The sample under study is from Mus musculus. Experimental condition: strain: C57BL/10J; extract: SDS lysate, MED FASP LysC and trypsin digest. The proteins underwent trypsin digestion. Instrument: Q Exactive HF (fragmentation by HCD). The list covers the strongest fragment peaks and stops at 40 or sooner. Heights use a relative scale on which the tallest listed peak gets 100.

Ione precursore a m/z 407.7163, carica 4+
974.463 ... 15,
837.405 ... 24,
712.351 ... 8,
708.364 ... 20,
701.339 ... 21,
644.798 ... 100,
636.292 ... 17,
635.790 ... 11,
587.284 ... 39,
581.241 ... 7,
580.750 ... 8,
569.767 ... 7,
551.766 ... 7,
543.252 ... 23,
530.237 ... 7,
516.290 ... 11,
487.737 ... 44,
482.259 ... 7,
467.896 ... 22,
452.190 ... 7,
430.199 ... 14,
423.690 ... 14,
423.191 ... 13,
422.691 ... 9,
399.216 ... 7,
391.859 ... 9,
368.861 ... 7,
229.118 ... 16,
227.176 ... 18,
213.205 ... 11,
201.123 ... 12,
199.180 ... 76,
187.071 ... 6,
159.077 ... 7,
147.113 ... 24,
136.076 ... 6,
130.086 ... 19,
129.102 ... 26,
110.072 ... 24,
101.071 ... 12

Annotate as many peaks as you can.
147.113 -> y1, 708.364 -> y7, 837.405 -> y8, 974.463 -> y9, 487.737 -> y9++, 551.766 -> y10++, 587.284 -> y11++, 391.859 -> y11+++, 644.798 -> y12++, 430.199 -> y12+++, 701.339 -> y13++, 467.896 -> y13+++, 227.176 -> b2, 129.102 -> y1-H2O, 130.086 -> y1-NH3, 543.252 -> y10-NH3++, 635.790 -> y12-H2O++, 199.180 -> a2, 159.077 -> int DA-CO, 187.071 -> int DA, 201.123 -> int LD-CO, 229.118 -> int LD, 452.190 -> int DAQH, 101.071 -> imm(Q), 110.072 -> imm(H), 636.292 -> y12-H2O++ M+1

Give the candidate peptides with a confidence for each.
- ILLDAQHESGRSSSK - confident

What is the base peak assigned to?
The peak at m/z 644.798 is assigned to y12++, which represents the last 12 residues (DAQHESGRSSSK), charge 2+.